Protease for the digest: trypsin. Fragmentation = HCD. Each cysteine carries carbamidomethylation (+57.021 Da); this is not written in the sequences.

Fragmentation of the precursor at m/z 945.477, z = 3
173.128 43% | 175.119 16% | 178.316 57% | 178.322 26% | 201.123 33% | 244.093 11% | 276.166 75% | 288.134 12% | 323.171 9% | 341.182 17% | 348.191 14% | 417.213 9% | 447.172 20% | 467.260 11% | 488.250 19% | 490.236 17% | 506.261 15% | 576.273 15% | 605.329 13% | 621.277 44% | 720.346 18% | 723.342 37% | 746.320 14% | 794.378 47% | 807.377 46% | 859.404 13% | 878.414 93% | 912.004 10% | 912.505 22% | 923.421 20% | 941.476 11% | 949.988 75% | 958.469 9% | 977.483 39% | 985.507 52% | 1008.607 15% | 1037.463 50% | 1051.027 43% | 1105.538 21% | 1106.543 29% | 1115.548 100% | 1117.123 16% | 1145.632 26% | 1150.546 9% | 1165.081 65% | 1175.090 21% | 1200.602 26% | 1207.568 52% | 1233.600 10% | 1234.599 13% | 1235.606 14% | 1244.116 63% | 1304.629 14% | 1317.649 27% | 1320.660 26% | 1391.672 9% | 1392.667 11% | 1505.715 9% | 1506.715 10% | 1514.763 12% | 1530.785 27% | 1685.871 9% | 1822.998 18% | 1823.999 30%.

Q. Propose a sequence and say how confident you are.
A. SLFSAVEMAPRDPILGLNEAFNADTR (prob. 99%)

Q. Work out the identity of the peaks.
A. 173.13 (a2), 175.12 (y1), 201.12 (b2), 244.09 (int. NE), 276.17 (y2), 348.19 (b3), 417.21 (b4-H2O), 488.25 (b5-H2O), 506.26 (b5), 576.27 (y5), 605.33 (b6), 723.34 (y6), 794.38 (y7), 923.42 (y8), 941.48 (y17-NH3^2), 949.99 (y17^2), 985.51 (y18^2), 1037.46 (y9), 1051.03 (y19^2), 1106.54 (y20-H2O^2), 1115.55 (y20^2), 1150.55 (y10), 1165.08 (y21^2), 1200.60 (y22^2), 1207.57 (y11), 1235.61 (y23-NH3^2), 1244.12 (y23^2), 1304.63 (b12), 1317.65 (y24^2), 1320.66 (y12), 1514.76 (b14), 1530.79 (y14)

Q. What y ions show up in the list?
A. y1, y2, y5, y6, y7, y8, y9, y10, y11, y12, y14, y17, y18, y19, y20, y21, y22, y23 and y24.

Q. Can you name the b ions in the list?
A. b2, b3, b5, b6, b12 and b14.

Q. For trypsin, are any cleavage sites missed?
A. No cut occurred after R11, so the count is 1.